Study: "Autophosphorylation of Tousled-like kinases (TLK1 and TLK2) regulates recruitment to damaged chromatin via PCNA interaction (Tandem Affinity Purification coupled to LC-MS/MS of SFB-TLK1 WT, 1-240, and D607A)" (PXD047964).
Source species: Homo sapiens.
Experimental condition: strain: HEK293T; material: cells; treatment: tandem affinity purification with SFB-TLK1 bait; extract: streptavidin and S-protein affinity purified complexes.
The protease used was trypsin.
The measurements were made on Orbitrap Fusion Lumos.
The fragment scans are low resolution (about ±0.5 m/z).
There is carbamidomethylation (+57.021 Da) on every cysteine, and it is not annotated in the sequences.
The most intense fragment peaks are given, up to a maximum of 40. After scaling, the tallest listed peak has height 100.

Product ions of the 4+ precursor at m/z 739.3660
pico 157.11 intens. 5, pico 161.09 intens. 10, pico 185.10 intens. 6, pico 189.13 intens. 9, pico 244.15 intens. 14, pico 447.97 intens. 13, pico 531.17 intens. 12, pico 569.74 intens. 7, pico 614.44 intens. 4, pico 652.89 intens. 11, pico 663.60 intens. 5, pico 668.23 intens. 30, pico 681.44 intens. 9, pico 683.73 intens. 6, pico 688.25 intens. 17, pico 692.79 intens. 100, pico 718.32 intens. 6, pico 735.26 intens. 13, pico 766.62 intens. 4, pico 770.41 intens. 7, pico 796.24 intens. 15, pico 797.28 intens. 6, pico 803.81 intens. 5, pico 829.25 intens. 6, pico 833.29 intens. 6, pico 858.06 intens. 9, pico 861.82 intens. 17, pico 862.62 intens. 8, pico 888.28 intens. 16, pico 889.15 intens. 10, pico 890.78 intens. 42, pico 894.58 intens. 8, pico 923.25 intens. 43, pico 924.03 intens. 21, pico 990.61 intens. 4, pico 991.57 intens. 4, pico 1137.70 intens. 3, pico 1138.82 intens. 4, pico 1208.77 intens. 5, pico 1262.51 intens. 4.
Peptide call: STPSSSVRPNS(+79.97)PSPTALAFGDHPIVQPK (0.50) / STPSSSVRPNSPS(+79.97)PTALAFGDHPIVQPK (0.10) / STPS(+79.97)SSVRPNSPSPTALAFGDHPIVQPK (0.10) / STPSS(+79.97)SVRPNSPSPTALAFGDHPIVQPK (0.10)
The fragments leave the site open.
Marked peaks, taking the likeliest candidate: a2 (161.09), b2 (189.13), y2 (244.15), y15³⁺ (531.17), y6 (681.44), precursor-H2O⁴⁺ (735.26), y21³⁺ (770.41), y15²⁺ (796.24), y25-H3PO4³⁺ (858.06), y24³⁺ or b25³⁺ (861.82), y17²⁺ (888.28), y25³⁺ (890.78), y26³⁺ (923.25), y9 (990.61), y11 (1208.77)